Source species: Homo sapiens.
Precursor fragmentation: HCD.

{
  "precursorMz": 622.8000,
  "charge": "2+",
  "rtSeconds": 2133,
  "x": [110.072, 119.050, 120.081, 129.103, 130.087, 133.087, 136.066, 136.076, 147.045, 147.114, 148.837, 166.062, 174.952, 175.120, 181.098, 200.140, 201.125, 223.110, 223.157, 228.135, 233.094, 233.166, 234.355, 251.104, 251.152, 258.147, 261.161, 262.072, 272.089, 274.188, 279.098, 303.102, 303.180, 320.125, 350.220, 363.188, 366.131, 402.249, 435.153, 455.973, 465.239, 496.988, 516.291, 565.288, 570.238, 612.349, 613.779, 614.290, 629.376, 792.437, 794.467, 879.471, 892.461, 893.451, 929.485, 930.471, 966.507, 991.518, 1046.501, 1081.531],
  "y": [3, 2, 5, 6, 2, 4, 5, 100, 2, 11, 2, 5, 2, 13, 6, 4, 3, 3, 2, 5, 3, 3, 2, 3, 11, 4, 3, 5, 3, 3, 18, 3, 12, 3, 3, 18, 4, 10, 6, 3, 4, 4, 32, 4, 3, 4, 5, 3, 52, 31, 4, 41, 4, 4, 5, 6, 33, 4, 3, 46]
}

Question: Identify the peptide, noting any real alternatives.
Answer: YN(deam)SSYLNVQR
Confidence in the match: secure, 99%

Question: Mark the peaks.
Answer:
136.076	imm Y
629.376	y5
1081.531	y9
879.471	y7
966.507	y8
516.291	y4
792.437	y6
279.098	b2
175.120	y1
303.180	y2
402.249	y3
435.153	b4-H2O
228.135	internal-LN
262.072	b2-NH3
366.131	b3
200.140	internal-LN-CO
612.349	y5-NH3
614.290	parent-NH3++
251.104	a2

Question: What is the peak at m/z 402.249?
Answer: m/z 402.249, ion y3, the last 3 residues (VQR), charge 1+.

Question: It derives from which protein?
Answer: Alpha-1-acid glycoprotein 2 (ORM2, P19652), residues 92 to 101.

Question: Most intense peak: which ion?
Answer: The identity of the m/z 136.076 peak is imm Y: the immonium ion of tyrosine.

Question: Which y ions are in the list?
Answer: y1, y2, y3, y4, y5, y6, y7, y8 and y9.